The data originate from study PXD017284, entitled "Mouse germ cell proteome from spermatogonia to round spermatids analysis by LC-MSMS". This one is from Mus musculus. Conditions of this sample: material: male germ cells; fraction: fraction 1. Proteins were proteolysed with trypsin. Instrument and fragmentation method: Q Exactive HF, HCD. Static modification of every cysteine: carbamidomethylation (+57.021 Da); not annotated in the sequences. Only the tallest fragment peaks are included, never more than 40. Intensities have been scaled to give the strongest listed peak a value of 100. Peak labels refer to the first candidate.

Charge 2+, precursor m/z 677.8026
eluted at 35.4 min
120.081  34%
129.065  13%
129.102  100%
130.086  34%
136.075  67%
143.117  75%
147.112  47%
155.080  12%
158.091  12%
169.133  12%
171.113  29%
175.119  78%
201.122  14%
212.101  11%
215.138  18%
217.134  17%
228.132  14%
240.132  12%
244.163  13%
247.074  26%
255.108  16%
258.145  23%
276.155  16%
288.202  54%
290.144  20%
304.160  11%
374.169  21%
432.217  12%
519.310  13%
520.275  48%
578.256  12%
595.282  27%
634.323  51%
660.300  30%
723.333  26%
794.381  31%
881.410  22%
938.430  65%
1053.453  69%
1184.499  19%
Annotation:
175.119: y1
304.160: y2
432.217: y3
595.282: y4
723.333: y5
794.381: y6
881.410: y7
938.430: y8
1053.453: y9
1184.499: y10
171.113: b2
158.091: y1-NH3
578.256: y4-NH3
143.117: a2
247.074: int MD
136.075: Y immonium
Proposed peptides:
- GLMDGSAQYQER - 99%
Formula: C55H87N17O21S
Calculated monoisotopic mass: 1353.5983 Da
Mass error: -5.7 ppm
Matched intensity: 47%
Bonds covered: 10 of 11
Protein's organism: Mus musculus
Observed mass: 1353.591 Da